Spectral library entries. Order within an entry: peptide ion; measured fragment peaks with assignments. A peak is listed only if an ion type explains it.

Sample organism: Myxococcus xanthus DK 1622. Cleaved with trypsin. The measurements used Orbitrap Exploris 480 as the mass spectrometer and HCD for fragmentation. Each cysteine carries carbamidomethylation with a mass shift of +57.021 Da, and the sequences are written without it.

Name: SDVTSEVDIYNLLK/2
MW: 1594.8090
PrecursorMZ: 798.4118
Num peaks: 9
260.197 19 y2
302.134 55 b3
403.183 32 b4
650.386 28 y5
878.498 83 y7
977.569 91 y8
1106.609 48 y9
1193.649 100 y10
1294.691 98 y11
Probability: 99%